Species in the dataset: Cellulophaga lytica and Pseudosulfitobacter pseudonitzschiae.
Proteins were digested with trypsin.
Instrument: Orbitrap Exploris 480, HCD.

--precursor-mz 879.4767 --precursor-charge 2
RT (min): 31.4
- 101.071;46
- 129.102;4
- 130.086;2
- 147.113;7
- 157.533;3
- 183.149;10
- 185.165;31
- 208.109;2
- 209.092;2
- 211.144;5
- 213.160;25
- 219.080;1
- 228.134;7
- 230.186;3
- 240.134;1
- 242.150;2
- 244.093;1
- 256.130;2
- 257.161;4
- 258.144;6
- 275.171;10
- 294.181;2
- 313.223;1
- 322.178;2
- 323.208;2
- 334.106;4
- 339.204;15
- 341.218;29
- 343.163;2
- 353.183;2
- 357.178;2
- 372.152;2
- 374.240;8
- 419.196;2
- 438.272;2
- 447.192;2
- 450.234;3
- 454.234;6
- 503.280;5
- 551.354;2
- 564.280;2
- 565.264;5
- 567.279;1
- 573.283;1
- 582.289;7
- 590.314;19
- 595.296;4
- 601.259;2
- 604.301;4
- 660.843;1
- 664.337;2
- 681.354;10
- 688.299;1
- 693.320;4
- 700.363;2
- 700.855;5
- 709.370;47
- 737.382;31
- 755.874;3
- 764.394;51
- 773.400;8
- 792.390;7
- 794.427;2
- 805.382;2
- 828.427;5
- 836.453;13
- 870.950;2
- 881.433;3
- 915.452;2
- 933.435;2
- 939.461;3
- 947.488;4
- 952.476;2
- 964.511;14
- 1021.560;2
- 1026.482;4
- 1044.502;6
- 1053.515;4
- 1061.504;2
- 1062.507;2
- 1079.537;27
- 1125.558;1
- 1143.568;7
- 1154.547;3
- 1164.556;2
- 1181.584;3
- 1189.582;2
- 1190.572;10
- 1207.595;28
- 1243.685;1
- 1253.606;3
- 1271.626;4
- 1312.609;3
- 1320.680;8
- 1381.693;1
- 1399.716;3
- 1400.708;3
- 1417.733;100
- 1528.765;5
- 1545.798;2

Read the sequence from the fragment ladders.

The neutral mass calculated from the precursor m/z 879.4767 and charge 2+ is 1756.939 Da.

y ladder as read from the C-terminus, with water plus a proton (19.018) as the base:
y1 147.113: +128.095 = K
y2 275.171: +128.058 = Q
y3 374.240: +99.069 = V
y4 503.280: +129.040 = E
y5 590.314: +87.034 = S
y6 737.382: +147.068 = F
y7 836.453: +99.071 = V
y8 964.511: +128.058 = Q
y9 1079.537: +115.026 = D
y10 1207.595: +128.058 = Q
y11 1320.680: +113.085 = L/I
y12 1417.733: +97.053 = P
y13 1545.798: +128.065 = Q
How far from the last y ion to MH+? 212.15 = a gap that may be L/I + V (this step gives no order)

Reading from the N-terminal end, the b series starts at a proton (1.007):
b2 213.160: +212.153 = a gap that may be L/I + V (this step gives no order)
b3 341.218: +128.058 = Q
b4 438.272: +97.054 = P
b5 551.354: +113.082 = L/I
b(n) 1021.560: +470.206 = residues left unassigned

What the steps support is <gap 212.153>QPLQDQVFSEVQK; they leave the rest open. Each L may be isoleucine.

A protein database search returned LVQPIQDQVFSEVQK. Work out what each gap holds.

212.153 = LV (calculated 212.152)
Calculated mass 1756.936 Da; observed 1756.939 Da.

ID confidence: 0.99
Peak identities: 1417.73 y12 | 764.39 y13-H2O^2 | 709.37 y12^2 | 101.07 imm. Q | 185.17 a2 | 737.38 y6 | 341.22 b3 | 1207.60 y10 | 1079.54 y9 | 213.16 b2 | 590.31 y5 | 339.20 int QPI | 964.51 y8 | 836.45 y7 | 183.15 int PI-CO | 681.35 int PIQDQV | 275.17 y2 | 1190.57 y10-NH3 | 773.40 y13^2 | 1320.68 y11 | 374.24 y3 | 582.29 int PIQDQ | 228.13 int VQ | 147.11 y1 | 258.14 y2-NH3 | 1528.77 y13-NH3 | 503.28 y4 | 211.14 int PI | 700.86 y12-NH3^2 | 595.30 y10-H2O^2 | 604.30 y10^2 | 947.49 y8-NH3 | 257.16 y2-H2O | 129.10 y1-H2O | 1400.71 y12-NH3 | 1399.72 y12-H2O | 438.27 b4 | 551.35 b5 | 323.21 b3-H2O | 242.15 int IQ | 130.09 y1-NH3 | 1189.58 y10-H2O | 372.15 int QDQ | 1062.51 y9-NH3 | 1545.80 y13 | 357.18 int IQD | 700.36 y12-H2O^2 | 1021.56 b9 | 343.16 int DQV | 244.09 int QD | 660.84 y11^2 | 573.28 y5-NH3 | 313.22 a3
Likely co-fragmented peptide: AM[Oxidation]DLMQTASLNGFDTK, charge 2, m/z 879.91; its peaks: 219.08 b2 | 334.11 b3 | 447.19 b4 | 567.28 y5 | 881.43 y8 | 952.48 y9 | 1053.52 y10 | 1181.58 y11